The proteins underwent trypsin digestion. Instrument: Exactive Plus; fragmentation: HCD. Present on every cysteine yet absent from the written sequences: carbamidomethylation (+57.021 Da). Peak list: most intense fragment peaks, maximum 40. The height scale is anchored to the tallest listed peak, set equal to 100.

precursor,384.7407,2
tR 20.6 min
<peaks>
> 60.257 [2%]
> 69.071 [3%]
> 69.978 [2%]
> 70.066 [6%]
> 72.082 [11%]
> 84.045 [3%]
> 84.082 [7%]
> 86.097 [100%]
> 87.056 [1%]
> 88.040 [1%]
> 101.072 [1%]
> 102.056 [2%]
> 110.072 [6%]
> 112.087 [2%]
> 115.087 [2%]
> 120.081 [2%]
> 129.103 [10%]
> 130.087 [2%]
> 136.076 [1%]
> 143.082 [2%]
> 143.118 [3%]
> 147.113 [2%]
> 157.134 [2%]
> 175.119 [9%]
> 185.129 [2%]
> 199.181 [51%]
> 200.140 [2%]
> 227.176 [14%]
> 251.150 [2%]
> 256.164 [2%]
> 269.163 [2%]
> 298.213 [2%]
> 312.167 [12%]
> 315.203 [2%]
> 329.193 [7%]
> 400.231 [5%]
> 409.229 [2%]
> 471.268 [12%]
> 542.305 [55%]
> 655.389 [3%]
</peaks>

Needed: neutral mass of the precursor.
A neutral mass of 767.467 Da follows from (m/z − 1.00728) × 2.

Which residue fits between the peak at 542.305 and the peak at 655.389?
The distance between the peaks is 113.084, which fits the residue mass of leucine or isoleucine (L/I), 113.084.

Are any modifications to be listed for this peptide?
The answer is no.

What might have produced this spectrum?
IIAAAPGR
Reliability: 99%

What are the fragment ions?
70.066 (immonium P) | 86.097 (immonium L/I) | 112.087 (immonium R-NH3) | 115.087 (int(AA-CO)) | 143.082 (int(AA)) | 157.134 (int(IA-CO)) | 175.119 (y1) | 185.129 (int(IA)) | 199.181 (a2) | 227.176 (b2) | 256.164 (int(IAA)) | 298.213 (b3) | 312.167 (y3-NH3) | 329.193 (y3) | 400.231 (y4) | 471.268 (y5) | 542.305 (y6) | 655.389 (y7)

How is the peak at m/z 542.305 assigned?
m/z 542.305 is due to y6, that is, the last 6 residues (AAAPGR), charge 1+.